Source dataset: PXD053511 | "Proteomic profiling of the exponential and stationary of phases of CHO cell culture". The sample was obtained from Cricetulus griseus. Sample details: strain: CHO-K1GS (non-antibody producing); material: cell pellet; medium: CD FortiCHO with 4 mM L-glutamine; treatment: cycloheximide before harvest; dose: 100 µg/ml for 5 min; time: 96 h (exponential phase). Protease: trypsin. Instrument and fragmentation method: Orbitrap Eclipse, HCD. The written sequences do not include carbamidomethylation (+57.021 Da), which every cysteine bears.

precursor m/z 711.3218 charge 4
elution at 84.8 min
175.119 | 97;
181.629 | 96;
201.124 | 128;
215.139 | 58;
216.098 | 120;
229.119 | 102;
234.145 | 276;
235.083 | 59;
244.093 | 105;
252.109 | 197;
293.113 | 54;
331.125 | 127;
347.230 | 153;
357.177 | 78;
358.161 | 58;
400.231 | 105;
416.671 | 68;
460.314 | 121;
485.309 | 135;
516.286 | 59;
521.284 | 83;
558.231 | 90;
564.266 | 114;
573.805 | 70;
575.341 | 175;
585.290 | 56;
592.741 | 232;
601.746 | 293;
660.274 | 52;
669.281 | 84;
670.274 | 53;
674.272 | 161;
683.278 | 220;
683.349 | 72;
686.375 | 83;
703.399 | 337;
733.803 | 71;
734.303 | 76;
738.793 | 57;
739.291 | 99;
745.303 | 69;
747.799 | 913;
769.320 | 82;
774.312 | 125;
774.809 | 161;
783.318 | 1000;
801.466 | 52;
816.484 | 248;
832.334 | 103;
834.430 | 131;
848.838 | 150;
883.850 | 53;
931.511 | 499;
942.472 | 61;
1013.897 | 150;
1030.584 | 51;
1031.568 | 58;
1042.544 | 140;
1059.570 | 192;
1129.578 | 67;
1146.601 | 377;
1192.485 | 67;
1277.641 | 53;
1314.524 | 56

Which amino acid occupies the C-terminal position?
That is lysine (K).

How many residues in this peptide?
A total of 26 residues.

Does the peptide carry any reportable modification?
Modifications to report: none.

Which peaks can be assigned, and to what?
234.145 y_2 +SK
347.230 y_3 +L
460.314 y_4 +L
575.341 y_5 +D
703.399 y_6 +Q
816.484 y_7 +I
931.511 y_8 +D
1059.570 y_9 +Q
1146.601 y_10 +S
573.805 y_10^2+
1277.641 y_11 +M
252.109 b_2 +NH
745.303 b_7
832.334 b_8 +S
416.671 b_8^2+
558.231 b_11^2+ +PDA
601.746 b_12^2+ +S
683.278 b_13^2+ +Y
747.799 b_14^2+ +E
783.318 b_15^2+ +A
848.838 b_16^2+ +M
1013.897 b_19^2+ +SQD
686.375 y_6-NH3
400.231 y_7-NH3^2+
1042.544 y_9-NH3
521.284 y_9-H2O^2+
1129.578 y_10-NH3
235.083 b_2-NH3
592.741 b_12-H2O^2+
674.272 b_13-H2O^2+
738.793 b_14-H2O^2+
739.291 b_14-NH3^2+
774.312 b_15-H2O^2+
774.809 b_15-NH3^2+
201.124 LS internal
216.098 SQ internal
229.119 DI internal
244.093 QD internal
293.113 YE internal
331.125 SQD internal
357.177 QDI internal

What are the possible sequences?
#1 NHGDSPHSPDASYEAMSQDIQDLLSK, near certain

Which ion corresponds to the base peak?
The peak at m/z 783.318 is the ion b_15^2+, which here means the first 15 residues (NHGDSPHSPDASYEA), charge 2+.

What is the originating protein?
sn-1-specific diacylglycerol lipase ABHD11 (Abhd11, A0A3L7HLP5), residues 96 to 121 (not unique: other genes encoding it, 2).